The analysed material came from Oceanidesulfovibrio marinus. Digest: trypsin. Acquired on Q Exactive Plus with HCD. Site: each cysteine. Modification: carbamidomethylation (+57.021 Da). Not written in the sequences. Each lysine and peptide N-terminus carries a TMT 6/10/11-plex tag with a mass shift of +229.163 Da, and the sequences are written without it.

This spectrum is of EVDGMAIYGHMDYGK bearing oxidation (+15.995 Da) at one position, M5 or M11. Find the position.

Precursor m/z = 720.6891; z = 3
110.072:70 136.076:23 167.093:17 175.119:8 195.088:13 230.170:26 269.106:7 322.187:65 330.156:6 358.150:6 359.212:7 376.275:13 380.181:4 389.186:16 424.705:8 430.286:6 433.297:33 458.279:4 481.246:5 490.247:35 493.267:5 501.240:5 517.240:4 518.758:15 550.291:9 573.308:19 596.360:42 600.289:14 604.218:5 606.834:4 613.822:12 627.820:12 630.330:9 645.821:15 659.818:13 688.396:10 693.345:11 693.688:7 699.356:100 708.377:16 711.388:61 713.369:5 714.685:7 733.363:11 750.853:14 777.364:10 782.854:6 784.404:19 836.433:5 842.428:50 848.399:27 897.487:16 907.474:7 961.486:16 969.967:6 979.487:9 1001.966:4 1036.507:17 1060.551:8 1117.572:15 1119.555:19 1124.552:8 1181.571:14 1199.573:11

M5 accounts for y6++ at 490.247, y5+ at 842.428 and b6+ at 848.399, which M11 cannot do. It is on M5, making the peptide EVDGM[Oxidation]AIYGHMDYGK.

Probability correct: 0.99
Interpreted peaks: 110.072: imm(H), 136.076: imm(Y), 167.093: int(GH-CO), 195.088: int(GH), 230.170: tag ion, 269.106: int(HM), 358.150: int(YGH), 359.212: b1+, 376.275: y1+, 389.186: int(GM[Oxidation]AI), 430.286: a2+, 433.297: y2+, 458.279: b2+, 481.246: y6-H2O++, 490.247: y6++, 518.758: y7++, 573.308: b3+, 596.360: y3+, 600.289: y8++, 630.330: b4+, 659.818: b10++, 699.356: parent-CH4SO+++, 711.388: y4+, 713.369: b5-CH4SO+, 714.685: parent-H2O+++, 777.364: b5+, 782.854: b12++, 784.404: b6-CH4SO+, 842.428: y5+, 848.399: b6+, 897.487: b7-CH4SO+, 961.486: b7+, 979.487: y6+, 1036.507: y7+, 1060.551: b8-CH4SO+, 1117.572: b9-CH4SO+, 1124.552: b8+, 1181.571: b9+, 1199.573: y8+
Another precursor seems to contribute: SLYDQAPDFR, charge 2, m/z 720.87; its peaks: 175.119: y1+, 322.187: y2+, 708.377: b4+, 733.363: y6+, 836.433: b5+, 907.474: b6+, 1119.555: b8+